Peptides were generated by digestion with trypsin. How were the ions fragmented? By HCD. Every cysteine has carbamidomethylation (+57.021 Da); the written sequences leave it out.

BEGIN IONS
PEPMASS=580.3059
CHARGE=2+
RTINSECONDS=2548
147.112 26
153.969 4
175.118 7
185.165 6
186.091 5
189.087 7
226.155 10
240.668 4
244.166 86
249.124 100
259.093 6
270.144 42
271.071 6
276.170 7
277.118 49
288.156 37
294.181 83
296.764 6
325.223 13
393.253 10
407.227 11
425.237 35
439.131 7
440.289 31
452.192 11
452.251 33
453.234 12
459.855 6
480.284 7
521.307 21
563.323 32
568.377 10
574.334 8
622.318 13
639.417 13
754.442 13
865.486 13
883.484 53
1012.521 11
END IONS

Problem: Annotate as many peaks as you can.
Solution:
* 147.112 = y1+ +K
* 244.166 = y2+ +P
* 440.289 = y4+ +PV
* 568.377 = y5+ +K
* 639.417 = y6+ +A
* 754.442 = y7+ +D
* 883.484 = y8+ +E
* 1012.521 = y9+ +E
* 277.118 = b2+ +FE
* 226.155 = y2-H2O+
* 325.223 = y3-H2O+
* 865.486 = y8-H2O+
* 249.124 = a2+
* 259.093 = internal-EE
* 294.181 = internal-PVP

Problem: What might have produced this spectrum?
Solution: FEEDAKPVPK
Probability: 0.99

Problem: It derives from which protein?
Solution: GTPase Era (era, Q6MLR4, Bdellovibrio bacteriovorus), residues 221 to 230.

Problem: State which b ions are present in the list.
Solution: b2.